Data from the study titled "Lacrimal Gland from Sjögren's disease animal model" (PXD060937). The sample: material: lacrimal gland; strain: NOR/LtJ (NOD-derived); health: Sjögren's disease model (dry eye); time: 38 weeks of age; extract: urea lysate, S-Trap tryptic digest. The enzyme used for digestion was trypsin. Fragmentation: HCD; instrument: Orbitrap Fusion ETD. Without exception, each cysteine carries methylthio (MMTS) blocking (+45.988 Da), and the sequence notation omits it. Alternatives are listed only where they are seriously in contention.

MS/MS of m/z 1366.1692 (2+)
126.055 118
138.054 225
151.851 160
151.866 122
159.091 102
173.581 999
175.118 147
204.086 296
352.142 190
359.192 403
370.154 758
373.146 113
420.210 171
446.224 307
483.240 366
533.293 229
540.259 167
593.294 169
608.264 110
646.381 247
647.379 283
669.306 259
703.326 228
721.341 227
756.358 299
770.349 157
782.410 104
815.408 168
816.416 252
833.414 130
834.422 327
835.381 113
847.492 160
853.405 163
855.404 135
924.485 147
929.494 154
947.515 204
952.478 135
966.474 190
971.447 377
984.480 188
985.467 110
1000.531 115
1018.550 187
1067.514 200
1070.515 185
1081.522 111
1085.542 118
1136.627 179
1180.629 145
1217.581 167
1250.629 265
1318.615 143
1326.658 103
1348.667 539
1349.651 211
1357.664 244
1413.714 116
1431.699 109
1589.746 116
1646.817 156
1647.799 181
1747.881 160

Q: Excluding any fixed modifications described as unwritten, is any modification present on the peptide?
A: No.

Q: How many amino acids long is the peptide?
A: 25 residues in total.

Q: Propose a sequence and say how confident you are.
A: MTHIGETTLTGSALTFVSQYFSPDK
Estimated confidence: near certain, 99%

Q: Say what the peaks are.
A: 359.192 y3; 446.224 y4; 593.294 y5; 756.358 y6; 971.447 y8; 1070.515 y9; 1217.581 y10; 1318.615 y11; 1431.699 y12; 1646.817 y15; 370.154 b3; 483.240 b4; 540.259 b5; 669.306 b6; 770.349 b7; 984.480 b9; 1085.542 b10; 1413.714 b14; 352.142 b3-18; 966.474 b9-18; 1067.514 b10-18; 1357.664 p-17(2+)

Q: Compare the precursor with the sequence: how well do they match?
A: The theoretical value, m/z 1366.1678, yields a relative error of +1.0 ppm.

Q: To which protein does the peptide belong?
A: Collagen alpha-6(VI) chain (Col6a6, Q8C6K9), residues 691 to 715.

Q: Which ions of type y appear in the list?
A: y3, y4, y5, y6, y8, y9, y10, y11, y12 and y15.